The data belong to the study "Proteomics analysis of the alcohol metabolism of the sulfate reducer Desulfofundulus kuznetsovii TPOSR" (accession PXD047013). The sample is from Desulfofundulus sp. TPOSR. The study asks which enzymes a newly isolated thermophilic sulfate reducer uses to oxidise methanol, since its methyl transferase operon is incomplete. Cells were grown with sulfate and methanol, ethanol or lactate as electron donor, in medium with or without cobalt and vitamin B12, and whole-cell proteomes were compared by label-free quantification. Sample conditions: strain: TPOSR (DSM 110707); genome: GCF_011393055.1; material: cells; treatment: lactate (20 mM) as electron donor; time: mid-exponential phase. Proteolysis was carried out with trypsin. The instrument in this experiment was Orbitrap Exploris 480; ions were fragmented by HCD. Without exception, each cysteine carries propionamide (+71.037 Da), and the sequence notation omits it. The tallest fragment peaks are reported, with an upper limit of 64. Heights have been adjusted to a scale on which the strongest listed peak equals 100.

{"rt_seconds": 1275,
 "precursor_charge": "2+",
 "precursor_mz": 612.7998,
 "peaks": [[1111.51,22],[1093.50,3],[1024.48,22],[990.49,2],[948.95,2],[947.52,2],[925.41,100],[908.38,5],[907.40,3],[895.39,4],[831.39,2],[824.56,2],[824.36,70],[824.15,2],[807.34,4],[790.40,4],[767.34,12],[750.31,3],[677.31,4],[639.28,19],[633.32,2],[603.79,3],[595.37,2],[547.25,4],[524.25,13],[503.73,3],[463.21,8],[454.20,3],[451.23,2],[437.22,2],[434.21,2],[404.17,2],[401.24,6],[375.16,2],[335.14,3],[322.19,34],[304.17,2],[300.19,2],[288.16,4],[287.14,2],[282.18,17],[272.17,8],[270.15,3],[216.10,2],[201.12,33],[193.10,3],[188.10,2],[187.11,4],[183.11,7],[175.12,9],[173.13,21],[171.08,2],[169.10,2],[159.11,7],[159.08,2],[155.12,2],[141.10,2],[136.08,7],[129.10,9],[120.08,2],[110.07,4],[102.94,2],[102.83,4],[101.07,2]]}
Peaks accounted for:
ion	m/z
y1	175.12
y2	322.19
y3	437.22
y4	524.25
y5	639.28
y6	767.34
y7	824.36
y8	925.41
y8++	463.21
y9	1024.48
y10	1111.51
b2	201.12
b3	300.19
b4	401.24
y6-NH3	750.31
y6-H2O++	375.16
y7-NH3	807.34
y7-NH3++	404.17
y8-H2O	907.40
y8-NH3	908.38
y8-H2O++	454.20
y9-H2O++	503.73
y10-H2O	1093.50
y10-H2O++	547.25
b2-H2O	183.11
b3-H2O	282.18
a2	173.13
parent-H2O++	603.79
internal TG	159.08
internal SV-CO	159.11
internal SV-H2O	169.10
internal SV	187.11
internal SVT-H2O	270.15
internal TGQ	287.14
internal SVT	288.16
imm. Q	101.07
imm. F	120.08
Shortlist:
- LSVTGQDSDFR, 0.99
Mods: none | Cleavages seen: 10 of 10 | From protein: Cyclic nucleotide-binding domain-containing protein (SAMN02745219_00165, A0A1M6AJ54) | Precursor neutral mass: 1223.585 Da